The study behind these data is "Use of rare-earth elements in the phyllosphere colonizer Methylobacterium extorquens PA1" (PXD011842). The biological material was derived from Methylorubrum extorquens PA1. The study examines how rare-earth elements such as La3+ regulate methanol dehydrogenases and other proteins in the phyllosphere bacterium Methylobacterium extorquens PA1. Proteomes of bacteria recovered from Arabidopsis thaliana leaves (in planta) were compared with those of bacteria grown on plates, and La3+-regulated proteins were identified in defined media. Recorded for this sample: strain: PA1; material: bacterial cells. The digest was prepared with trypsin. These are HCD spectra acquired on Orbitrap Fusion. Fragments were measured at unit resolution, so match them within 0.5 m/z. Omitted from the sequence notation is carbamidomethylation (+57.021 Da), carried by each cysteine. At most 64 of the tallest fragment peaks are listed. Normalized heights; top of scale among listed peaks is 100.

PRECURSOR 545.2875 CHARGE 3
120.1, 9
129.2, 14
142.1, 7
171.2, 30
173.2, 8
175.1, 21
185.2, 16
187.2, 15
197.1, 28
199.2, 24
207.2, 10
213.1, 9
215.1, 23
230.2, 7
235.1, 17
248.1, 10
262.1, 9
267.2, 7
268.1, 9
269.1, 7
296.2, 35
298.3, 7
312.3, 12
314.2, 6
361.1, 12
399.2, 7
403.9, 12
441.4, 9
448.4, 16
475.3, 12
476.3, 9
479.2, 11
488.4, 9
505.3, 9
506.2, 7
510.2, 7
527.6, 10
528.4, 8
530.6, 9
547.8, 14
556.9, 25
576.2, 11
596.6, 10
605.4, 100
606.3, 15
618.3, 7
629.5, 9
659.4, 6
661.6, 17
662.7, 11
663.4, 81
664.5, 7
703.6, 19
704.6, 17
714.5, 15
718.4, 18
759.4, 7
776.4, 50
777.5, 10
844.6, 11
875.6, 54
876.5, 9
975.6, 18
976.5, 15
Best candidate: VVLLPHMGSATHESR
Posterior probability: 0.98
Alternatives: none close
Modified residues: none | Formula: C70H116N22O21S | Calculated mass: 1632.8406 Da | Share of listed intensity explained: 29% | Residues whose order the peaks leave open: G8-A10, T11-E13
Annotated peaks:
a2 171.2
y1 175.1
b2 199.2
y2 262.1
b3 312.3
y9++ 488.4
y4-H2O 510.2
y10++ 556.9
y11++ 605.4
y5 629.5
b6 659.4
y13++ 718.4
y8 844.6
y9 975.6